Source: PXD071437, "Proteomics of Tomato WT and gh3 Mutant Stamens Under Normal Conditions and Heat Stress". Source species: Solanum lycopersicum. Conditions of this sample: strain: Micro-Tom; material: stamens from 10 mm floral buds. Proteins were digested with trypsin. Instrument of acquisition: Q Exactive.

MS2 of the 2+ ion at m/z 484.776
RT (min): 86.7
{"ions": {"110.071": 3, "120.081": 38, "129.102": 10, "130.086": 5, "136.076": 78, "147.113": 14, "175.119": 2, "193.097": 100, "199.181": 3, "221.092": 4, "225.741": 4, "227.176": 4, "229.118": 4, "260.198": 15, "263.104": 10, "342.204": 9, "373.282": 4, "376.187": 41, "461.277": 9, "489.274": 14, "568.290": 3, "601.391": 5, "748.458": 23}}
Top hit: GYFDLLIK
Match probability: 0.99
Intensity explained: 95% | Bonds covered: 5 of 7 | Source protein: NADH-cytochrome b5 reductase (A0A3Q7HB75) | Position in protein: 140-147 | Species: Solanum lycopersicum | Neutral mass: 967.537 Da | Order not shown by the fragments: G1-Y2, D4-L5
Interpreted peaks:
F immonium 120.081
y1-H2O 129.102
y1-NH3 130.086
Y immonium 136.076
y1 147.113
a2 193.097
int. LL-CO 199.181
b2 221.092
int. LL 227.176
int. DL 229.118
y2 260.198
int. FD 263.104
int. DLL 342.204
y3 373.282
int. FDL 376.187
int. FDLL 489.274
y5 601.391
y6 748.458